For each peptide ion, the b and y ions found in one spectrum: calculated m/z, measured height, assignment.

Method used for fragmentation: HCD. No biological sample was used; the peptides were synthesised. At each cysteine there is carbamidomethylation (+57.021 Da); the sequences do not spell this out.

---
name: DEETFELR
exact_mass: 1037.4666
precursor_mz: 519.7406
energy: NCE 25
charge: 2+
x: [175.119,245.077,282.661,288.203,333.184,374.119,397.706,417.246,475.167,564.314,665.362,794.404]
rel_int: [1100,10000,300,2200,300,2800,400,2600,1200,4900,7900,8501]
annotation: ["y1","b2","y4^2+","y2","y5^2+","b3","y6^2+","y3","b4","y4","y5","y6"]

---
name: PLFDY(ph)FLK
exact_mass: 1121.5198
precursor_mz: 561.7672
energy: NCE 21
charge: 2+
x: [147.113,211.144,358.213,473.239,650.295,765.322,863.338,912.390,976.422,1025.474]
rel_int: [1200,4800,700,1100,1300,1100,2600,10000,900,1200]
annotation: ["y1","b2","b3","b4","y4","y5","b6","y6","b7","y7"]

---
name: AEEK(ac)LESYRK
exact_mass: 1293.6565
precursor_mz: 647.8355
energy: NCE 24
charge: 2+
x: [201.087,483.274,500.235,547.796,553.309,612.317,613.319,682.352,795.436,965.541,1094.584,1148.558]
rel_int: [4099,2500,2700,10000,4399,4299,1500,7100,7700,1000,2300,900]
annotation: ["b2","y7^2+","b4","y8^2+","y4","y9^2+","b5","y5","y6","y7","y8","b9"]

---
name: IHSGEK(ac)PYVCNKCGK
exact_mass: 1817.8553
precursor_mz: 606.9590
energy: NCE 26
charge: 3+
x: [147.113,204.134,251.150,338.182,347.680,364.165,383.670,396.206,433.205,477.738,563.263,606.303,607.287,648.315,694.352,712.837,741.347,766.333,784.863,853.393,865.402,954.468,1028.465,1125.518]
rel_int: [100,200,3501,400,500,300,300,400,200,300,2300,1801,8301,900,1200,200,1300,1801,10000,400,1000,500,300,1801]
annotation: ["y1","y2","b2","b3","b6^2+","y3","y6^2+","b7^2+","y7^2+","b8^2+","y9^2+","y5","b10^2+","y10^2+","b6","y11^2+","y12^2+","y6","y13^2+","y14^2+","y7","b8","y8","y9"]

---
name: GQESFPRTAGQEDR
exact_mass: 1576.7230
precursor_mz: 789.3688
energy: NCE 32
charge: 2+
x: [175.119,186.087,290.146,315.130,402.162,515.257,549.230,580.278,588.791,604.269,632.307,675.306,696.829,776.353,802.384,903.432,1031.490,1159.549,1288.592,1403.619]
rel_int: [9800,2700,6802,900,1200,2300,400,400,1300,1000,10000,1100,1000,2100,1000,300,900,2300,4800,6201]
annotation: ["y1","b2","y2","b3","b4","y9^2+","b5","b11^2+","y10^2+","y5","y11^2+","y6","y12^2+","y7","b7","b8","b10","b11","b12","b13"]

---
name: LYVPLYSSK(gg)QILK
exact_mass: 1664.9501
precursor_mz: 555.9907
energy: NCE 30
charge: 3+
x: [147.113,260.197,277.155,373.281,376.223,415.758,459.274,473.276,501.340,540.806,586.360,597.348,645.874,695.409,743.477,776.940,830.509,917.541,1080.605,1193.689,1290.742]
rel_int: [1000,800,5498,300,500,200,300,400,400,600,300,500,10000,3701,400,100,1000,2500,2700,800,500]
annotation: ["y1","y2","b2","y3","b3","y6^2+","y7^2+","b4","y4","y8^2+","b5","y9^2+","y10^2+","y11^2+","y5","y12^2+","y6","y7","y8","y9","y10"]

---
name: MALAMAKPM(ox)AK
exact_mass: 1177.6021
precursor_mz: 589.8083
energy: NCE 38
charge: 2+
x: [147.113,203.085,218.150,316.169,365.185,387.206,396.709,432.228,462.238,524.288,590.333,661.370,792.411,863.448,976.532]
rel_int: [1801,9600,1000,4199,300,1100,1200,1100,10000,200,2200,2500,2400,2100,300]
annotation: ["y1","b2","y2","b3","y3","b4","y7^2+","y8^2+","y4","y10^2+","y5","y6","y7","y8","y9"]

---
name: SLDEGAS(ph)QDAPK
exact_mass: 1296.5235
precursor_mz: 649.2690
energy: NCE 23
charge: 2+
x: [147.113,201.123,244.166,315.203,316.150,427.176,430.230,445.193,491.698,502.214,549.211,558.288,573.251,605.753,725.287,796.324,853.345,982.388,983.335,1054.372,1097.415]
rel_int: [1000,6401,7998,2100,5098,900,800,3101,900,900,6499,700,1000,900,3301,1500,8799,2500,1300,2300,10000]
annotation: ["y1","b2","y2","y3","b3","y8^2+","y4","b4","y9^2+","b5","y10^2+","y5","b6","y11^2+","y6","y7","y8","y9","b9","b10","y10"]

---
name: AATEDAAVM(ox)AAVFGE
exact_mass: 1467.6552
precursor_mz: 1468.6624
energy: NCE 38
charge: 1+
x: [143.081,205.082,244.129,488.199,559.236,630.273,729.341,876.377]
rel_int: [2622,1968,2788,8687,10000,7871,3442,1476]
annotation: ["b2","y2","b3","b5","b6","b7","b8","b9"]

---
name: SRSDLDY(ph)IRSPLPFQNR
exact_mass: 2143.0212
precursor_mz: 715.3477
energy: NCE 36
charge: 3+
x: [175.119,244.140,331.172,446.199,557.809,593.766,637.282,661.342,674.310,735.866,742.351,793.380,849.922,864.411,871.478,907.435,917.340,928.441,950.951,958.510]
rel_int: [7900,2900,2600,5801,1200,4199,2800,10000,8101,8599,9302,1300,7500,2700,8599,3000,1100,1300,7002,5298]
annotation: ["y1","b2","b3","b4","y9^2+","b9^2+","b10^2+","y5","b6","y11^2+","b12^2+","y12^2+","y13^2+","b14^2+","y7","y14^2+","b7","b15^2+","y15^2+","y8"]

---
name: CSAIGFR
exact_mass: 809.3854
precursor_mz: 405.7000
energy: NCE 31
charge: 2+
x: [175.119,246.650,248.070,319.107,322.187,379.209,492.293,563.330,650.362]
rel_int: [2400,200,1801,2900,600,8398,6201,10000,6899]
annotation: ["y1","y4^2+","b2","b3","y2","y3","y4","y5","y6"]